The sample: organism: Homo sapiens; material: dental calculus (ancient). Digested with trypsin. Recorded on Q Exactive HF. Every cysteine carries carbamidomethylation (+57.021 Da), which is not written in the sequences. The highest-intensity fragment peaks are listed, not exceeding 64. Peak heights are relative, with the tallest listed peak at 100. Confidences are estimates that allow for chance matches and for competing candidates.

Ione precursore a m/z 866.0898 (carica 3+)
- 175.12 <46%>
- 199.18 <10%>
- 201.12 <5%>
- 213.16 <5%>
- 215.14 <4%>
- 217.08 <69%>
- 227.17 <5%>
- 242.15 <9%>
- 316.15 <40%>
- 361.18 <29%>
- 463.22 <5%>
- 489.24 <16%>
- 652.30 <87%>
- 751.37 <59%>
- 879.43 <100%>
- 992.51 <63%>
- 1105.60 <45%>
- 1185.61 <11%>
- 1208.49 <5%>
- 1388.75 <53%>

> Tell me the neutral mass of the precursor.
Evaluating 3 × (m/z − 1.00728) gives 2595.248 Da.

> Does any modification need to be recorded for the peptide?
No reportable modification.

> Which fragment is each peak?
175.12 -> y1 +R | 361.18 -> y3 +GE | 489.24 -> y4 +Q | 652.30 -> y5 +Y | 751.37 -> y6 +V | 879.43 -> y7 +Q | 992.51 -> y8 +I | 1105.60 -> y9 +L | 1388.75 -> y12 +PSV | 217.08 -> b2 +SE | 316.15 -> b3 +V | 463.22 -> b4 +F | 199.18 -> LI-CO internal | 213.16 -> VL internal | 227.17 -> LI internal | 242.15 -> IQ internal

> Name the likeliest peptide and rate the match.
SEVFSTAEDNQPSVLIQVYQGER [99%]

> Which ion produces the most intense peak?
That peak, m/z 879.43, is y7: the last 7 residues (QVYQGER), charge 1+.